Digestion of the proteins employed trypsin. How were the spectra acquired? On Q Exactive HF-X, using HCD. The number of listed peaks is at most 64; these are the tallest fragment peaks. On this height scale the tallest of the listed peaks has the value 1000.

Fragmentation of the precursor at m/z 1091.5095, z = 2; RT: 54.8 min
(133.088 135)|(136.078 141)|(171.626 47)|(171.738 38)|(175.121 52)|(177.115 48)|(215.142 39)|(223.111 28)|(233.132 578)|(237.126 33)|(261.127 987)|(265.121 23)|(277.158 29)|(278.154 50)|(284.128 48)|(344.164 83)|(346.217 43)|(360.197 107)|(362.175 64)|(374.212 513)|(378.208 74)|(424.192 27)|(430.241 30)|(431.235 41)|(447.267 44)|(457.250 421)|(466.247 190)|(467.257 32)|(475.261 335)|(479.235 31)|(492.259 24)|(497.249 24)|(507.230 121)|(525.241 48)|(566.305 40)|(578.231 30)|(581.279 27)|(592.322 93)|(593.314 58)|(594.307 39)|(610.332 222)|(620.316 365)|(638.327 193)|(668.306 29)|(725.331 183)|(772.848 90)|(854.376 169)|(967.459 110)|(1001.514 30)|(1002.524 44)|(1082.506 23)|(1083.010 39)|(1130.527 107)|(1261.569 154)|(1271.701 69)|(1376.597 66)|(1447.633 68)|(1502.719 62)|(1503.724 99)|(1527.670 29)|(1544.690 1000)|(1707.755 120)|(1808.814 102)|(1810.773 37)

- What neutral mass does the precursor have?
  Computed: 2181.004 Da. Method: (m/z − 1.00728) × 2.

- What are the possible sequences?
  PYLTYPADMYLEGSDQYR
Estimated probability: 0.99

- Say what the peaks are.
  imm Y 136.078, y1 175.121, internal LT 215.142, a2 233.132, internal TY-CO 237.126, b2 261.127, internal TY 265.121, internal YL 277.158, internal PAD 284.128, internal TYP-H2O 344.164, a3 346.217, internal YLT-H2O 360.197, internal TYP 362.175, b3 374.212, internal YLT 378.208, a4 447.267, b4-H2O 457.250, y3 466.247, b4 475.261, y4 581.279, a5 610.332, b5-H2O 620.316, b5 638.327, y5 668.306, y6 725.331, y13 2+ 772.848, y7 854.376, y8 967.459, prec-H2O 2+ 1082.506, prec-H2O 2+ isotope 1083.010, y9 1130.527, y10 1261.569, y11 1376.597, y12 1447.633, y13-NH3 1527.670, y13 1544.690, y14 1707.755, y15 1808.814

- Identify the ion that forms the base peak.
  Ion: y13. m/z: 1544.690. Corresponds to the last 13 residues (PADMYLEGSDQYR), charge 1+.

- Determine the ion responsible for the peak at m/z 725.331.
  m/z 725.331 represents y6, namely the last 6 residues (GSDQYR), charge 1+.

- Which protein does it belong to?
  Isoleucine--tRNA ligase (ileS, A0AAW8R899, Carnobacterium divergens), residues 541 to 558.

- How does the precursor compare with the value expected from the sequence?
  +14.6 ppm, based on a calculated m/z of 1091.4935.